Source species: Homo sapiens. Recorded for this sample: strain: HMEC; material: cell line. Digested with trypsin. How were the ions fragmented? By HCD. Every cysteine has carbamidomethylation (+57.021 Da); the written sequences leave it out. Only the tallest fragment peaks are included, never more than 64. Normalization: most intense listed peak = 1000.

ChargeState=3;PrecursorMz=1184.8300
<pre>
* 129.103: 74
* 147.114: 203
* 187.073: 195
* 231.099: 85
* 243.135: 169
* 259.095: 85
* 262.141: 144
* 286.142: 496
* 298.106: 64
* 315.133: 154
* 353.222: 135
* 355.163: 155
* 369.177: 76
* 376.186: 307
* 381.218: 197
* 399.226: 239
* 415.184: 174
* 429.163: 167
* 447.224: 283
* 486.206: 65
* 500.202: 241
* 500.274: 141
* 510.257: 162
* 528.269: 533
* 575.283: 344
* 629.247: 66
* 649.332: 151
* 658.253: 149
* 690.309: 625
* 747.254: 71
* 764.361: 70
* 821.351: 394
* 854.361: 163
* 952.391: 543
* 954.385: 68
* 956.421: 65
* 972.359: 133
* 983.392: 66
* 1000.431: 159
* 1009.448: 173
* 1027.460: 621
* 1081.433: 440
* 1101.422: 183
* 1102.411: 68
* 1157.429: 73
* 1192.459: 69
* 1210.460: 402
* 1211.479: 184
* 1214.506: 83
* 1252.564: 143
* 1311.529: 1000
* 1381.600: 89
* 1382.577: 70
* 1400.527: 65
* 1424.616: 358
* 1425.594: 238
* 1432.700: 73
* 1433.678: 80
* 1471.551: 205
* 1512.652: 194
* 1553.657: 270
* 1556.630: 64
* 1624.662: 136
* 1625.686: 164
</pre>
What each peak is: 147.114 = y1, 262.141 = y2, 376.186 = y3, 447.224 = y4, 575.283 = y5, 690.309 = y6, 821.351 = y7, 952.391 = y8, 1081.433 = y9, 1210.460 = y10, 1311.529 = y11, 1424.616 = y12, 1553.657 = y13, 1214.506 = y21²⁺, 187.073 = b2, 286.142 = b3, 399.226 = b4, 528.269 = b5, 956.421 = b9, 1027.460 = b10, 1252.564 = b12, 1381.600 = b13, 1512.652 = b14, 129.103 = y1-H2O, 1192.459 = y10-H2O, 983.392 = y17-NH3²⁺, 381.218 = b4-H2O, 510.257 = b5-H2O, 1009.448 = b10-H2O, 500.274 = a5, 231.099 = int. TE, 243.135 = int. IE, 259.095 = int. EE, 315.133 = int. ENA, 355.163 = int. PQE, 429.163 = int. PDTD, 486.206 = int. PQEM, 500.202 = int. PDTDA, 658.253 = int. PQEMGD
Proposed peptides: {"EGVIEPDTDAPQEMGDENAEITEEMMDQANDK with an M+1 precursor": 0.55, "EGVIEPDTDAPQEMGDEN(deam)AEITEEMMDQANDK": 0.30, "another sequence or form": 0.15}
Either deamidation, or the instrument picked a heavier isotope.
Measured neutral mass: 3551.468 Da (M+1 peak)